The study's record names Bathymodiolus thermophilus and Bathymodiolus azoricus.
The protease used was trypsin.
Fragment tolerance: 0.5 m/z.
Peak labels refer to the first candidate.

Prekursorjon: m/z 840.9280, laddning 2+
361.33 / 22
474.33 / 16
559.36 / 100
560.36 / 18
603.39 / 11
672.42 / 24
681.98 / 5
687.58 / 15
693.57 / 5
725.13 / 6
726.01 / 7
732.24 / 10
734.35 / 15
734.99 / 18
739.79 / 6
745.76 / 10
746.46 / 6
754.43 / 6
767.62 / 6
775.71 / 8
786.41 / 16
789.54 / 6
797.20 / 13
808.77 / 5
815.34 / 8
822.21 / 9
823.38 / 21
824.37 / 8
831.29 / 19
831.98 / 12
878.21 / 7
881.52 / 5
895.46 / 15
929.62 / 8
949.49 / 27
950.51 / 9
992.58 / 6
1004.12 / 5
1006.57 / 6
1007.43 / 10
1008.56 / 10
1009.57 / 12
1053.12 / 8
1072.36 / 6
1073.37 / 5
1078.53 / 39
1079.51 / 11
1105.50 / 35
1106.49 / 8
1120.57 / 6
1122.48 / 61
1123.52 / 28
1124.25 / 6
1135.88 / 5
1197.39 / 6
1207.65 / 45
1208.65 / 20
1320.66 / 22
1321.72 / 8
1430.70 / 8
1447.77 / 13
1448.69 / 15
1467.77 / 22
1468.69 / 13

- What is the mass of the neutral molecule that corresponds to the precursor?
  1679.841 Da, obtained as 2 × (m/z − 1.00728).

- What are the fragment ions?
  361.33 (b3); 474.33 (b4); 559.36 (y5); 560.36 (y5 13C); 603.39 (b5); 672.42 (y6); 732.24 (b6); 734.35 (y12²⁺); 786.41 (y7); 831.98 (precursor-H2O²⁺); 895.46 (b7); 949.49 (y8); 950.51 (y8 13C); 992.58 (b8-NH3); 1009.57 (b8); 1078.53 (y9); 1079.51 (y9 13C); 1105.50 (b9-NH3); 1106.49 (b9-NH3 13C); 1122.48 (b9); 1123.52 (b9 13C); 1207.65 (y10); 1208.65 (y10 13C); 1320.66 (y11); 1321.72 (y11 13C); 1430.70 (b12-NH3); 1447.77 (b12); 1467.77 (y12); 1468.69 (y12 13C)

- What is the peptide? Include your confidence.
  NVFIEEYNLPDISK
Est. probability: 0.99